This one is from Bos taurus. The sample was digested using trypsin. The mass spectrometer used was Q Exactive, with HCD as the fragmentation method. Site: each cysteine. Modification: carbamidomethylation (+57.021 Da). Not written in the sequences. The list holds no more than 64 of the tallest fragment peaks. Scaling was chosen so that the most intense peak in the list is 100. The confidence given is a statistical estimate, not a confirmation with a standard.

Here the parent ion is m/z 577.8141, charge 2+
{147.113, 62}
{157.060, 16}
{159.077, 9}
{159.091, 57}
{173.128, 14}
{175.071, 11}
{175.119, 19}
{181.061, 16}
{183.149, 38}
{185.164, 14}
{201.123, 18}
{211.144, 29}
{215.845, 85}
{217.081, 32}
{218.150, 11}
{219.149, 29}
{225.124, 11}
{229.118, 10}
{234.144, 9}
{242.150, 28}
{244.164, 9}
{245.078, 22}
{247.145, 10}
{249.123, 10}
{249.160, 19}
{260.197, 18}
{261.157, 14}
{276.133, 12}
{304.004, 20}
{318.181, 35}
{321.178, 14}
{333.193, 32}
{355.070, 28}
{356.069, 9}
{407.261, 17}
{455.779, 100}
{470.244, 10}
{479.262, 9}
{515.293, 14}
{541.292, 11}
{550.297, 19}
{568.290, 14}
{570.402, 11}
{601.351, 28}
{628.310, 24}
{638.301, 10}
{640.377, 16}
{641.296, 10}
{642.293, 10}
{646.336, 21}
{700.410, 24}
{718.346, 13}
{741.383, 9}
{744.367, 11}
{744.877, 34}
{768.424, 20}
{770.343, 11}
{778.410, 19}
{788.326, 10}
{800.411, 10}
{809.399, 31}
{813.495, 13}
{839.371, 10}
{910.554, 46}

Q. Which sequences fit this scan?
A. DEPLVHVFAK
Reliability: almost certain
Other candidates: -

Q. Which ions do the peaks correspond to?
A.
147.113 y1
201.123 y2-NH3
217.081 a2
218.150 y2
245.078 b2
318.181 internal-VFA
407.261 y7 2+
455.779 y8 2+
601.351 y5
700.410 y6
813.495 y7
910.554 y8

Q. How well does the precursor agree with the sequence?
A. Since the calculated m/z is 577.8139, the error works out to +0.4 ppm.